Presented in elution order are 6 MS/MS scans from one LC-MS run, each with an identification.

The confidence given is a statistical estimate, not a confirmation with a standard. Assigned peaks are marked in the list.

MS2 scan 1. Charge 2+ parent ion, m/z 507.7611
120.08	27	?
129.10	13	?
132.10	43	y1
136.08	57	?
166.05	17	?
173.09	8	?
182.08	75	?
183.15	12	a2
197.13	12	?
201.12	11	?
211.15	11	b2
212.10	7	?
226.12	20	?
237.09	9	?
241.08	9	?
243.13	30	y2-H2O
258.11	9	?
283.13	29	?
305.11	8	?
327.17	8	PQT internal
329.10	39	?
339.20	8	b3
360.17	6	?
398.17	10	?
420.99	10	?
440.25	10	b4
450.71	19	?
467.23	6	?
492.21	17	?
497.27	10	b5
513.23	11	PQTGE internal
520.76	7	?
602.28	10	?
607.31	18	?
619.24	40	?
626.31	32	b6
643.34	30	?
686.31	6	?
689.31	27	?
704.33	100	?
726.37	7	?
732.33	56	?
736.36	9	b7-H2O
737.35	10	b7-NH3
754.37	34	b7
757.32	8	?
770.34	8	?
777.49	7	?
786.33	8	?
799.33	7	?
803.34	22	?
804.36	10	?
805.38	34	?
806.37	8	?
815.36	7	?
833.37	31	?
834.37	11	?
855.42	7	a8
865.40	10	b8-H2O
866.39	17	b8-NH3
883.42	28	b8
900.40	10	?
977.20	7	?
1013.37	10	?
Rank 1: LPQTGEQEL, 95%

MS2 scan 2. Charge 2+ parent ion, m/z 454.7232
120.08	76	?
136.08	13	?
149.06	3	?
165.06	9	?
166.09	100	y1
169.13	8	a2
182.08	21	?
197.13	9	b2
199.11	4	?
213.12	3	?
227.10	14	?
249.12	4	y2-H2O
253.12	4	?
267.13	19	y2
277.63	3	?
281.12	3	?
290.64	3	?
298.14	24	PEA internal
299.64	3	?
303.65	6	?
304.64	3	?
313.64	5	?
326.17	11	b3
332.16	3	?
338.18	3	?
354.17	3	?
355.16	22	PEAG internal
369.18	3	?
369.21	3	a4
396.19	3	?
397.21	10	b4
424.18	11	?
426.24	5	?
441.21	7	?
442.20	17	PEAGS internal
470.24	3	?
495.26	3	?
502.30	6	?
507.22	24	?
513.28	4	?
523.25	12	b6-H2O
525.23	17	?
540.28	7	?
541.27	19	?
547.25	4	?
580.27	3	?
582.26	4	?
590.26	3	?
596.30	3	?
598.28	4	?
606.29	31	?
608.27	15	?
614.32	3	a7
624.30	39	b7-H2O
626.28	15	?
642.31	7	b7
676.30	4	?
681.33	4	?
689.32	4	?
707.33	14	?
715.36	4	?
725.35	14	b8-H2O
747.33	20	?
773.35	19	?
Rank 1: VPEAGSTTF, 99%

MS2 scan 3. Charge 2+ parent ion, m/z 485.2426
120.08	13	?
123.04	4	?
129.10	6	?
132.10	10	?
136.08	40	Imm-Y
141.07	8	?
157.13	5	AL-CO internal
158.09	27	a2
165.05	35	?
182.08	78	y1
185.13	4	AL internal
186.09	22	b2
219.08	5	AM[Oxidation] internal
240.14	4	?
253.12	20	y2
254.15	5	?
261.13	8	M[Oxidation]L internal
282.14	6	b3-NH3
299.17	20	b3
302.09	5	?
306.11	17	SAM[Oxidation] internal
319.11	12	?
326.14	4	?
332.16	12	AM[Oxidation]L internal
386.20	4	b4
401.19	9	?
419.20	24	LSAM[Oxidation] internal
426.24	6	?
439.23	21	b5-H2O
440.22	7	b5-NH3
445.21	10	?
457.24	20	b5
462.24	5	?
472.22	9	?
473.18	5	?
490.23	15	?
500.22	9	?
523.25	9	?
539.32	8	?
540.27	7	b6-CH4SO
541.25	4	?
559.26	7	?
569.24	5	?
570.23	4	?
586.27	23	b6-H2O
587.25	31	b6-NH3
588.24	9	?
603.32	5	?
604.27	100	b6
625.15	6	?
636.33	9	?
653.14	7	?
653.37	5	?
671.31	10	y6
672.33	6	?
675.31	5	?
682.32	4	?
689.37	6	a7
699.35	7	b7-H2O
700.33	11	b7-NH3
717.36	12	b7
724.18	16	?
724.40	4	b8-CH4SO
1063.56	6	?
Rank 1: NALSAM[Oxidation]LAY, 99%

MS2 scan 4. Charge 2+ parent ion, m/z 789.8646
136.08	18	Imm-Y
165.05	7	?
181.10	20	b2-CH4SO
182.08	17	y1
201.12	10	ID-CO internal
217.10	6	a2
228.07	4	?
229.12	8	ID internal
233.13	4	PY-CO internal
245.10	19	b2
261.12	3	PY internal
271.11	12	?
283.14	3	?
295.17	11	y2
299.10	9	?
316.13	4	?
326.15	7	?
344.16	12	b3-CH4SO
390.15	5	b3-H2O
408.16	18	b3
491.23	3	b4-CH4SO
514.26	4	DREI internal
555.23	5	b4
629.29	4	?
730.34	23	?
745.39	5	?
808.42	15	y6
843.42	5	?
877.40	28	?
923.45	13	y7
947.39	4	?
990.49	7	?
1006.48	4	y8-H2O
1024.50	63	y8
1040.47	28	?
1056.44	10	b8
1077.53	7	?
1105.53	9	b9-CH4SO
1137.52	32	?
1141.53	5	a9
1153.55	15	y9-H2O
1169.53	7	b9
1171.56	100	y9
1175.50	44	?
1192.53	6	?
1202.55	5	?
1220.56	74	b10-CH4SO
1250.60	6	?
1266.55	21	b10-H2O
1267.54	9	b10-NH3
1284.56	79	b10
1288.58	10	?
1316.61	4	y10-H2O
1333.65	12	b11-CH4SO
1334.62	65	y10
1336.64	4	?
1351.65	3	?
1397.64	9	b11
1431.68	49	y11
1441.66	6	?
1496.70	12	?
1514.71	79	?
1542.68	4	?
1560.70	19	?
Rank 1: M[Oxidation]PYFTDREIDLY, 99%

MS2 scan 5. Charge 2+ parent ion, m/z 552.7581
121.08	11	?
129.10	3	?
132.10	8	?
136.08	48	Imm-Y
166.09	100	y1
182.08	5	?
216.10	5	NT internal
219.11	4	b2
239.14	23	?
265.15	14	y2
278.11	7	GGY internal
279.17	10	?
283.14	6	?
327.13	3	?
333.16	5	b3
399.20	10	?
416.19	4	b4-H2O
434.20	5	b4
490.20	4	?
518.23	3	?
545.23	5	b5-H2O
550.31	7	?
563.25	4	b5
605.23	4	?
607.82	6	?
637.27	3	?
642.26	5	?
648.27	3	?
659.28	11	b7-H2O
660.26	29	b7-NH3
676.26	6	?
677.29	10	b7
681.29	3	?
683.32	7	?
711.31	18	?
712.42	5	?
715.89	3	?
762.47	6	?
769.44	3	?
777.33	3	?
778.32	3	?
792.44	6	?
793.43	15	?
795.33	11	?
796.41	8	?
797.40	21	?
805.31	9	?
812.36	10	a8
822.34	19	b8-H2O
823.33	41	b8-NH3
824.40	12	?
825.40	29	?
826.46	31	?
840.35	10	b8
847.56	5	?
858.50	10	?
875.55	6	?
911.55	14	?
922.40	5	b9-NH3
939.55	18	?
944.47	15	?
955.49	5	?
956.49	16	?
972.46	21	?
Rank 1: FANTEGGYVF, 99%

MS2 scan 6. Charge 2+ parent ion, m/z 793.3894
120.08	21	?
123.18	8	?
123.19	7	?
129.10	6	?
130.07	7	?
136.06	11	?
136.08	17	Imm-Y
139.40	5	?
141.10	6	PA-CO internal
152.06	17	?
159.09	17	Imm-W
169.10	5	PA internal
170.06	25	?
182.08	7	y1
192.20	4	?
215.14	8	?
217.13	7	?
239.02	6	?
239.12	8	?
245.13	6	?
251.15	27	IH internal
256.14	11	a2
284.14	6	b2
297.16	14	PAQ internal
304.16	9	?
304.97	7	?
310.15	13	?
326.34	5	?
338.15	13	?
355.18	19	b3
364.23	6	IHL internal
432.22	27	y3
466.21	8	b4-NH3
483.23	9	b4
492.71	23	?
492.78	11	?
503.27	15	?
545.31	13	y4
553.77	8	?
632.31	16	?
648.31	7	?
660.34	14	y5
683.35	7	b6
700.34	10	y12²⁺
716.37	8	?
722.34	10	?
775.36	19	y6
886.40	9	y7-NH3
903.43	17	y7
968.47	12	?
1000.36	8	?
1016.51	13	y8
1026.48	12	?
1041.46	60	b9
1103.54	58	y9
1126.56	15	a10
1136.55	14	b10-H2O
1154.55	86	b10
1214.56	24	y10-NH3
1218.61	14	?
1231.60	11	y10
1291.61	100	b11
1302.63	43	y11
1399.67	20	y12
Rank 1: WPAQSIQDDIHLY, 99%

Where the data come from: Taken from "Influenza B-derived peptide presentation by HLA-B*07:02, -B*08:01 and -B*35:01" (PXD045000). Organism(s): Homo sapiens. Conditions of this sample: strain: C1R.B*35:01; material: B-lymphoblastoid cells; genotype: transfected with HLA-B*35:01; treatment: uninfected; extract: HLA class I peptides immunopurified with W6/32 antibody; fraction: pool 2. Data were acquired on peptides that had not been treated with a protease. For these measurements the instrument was Q Exactive.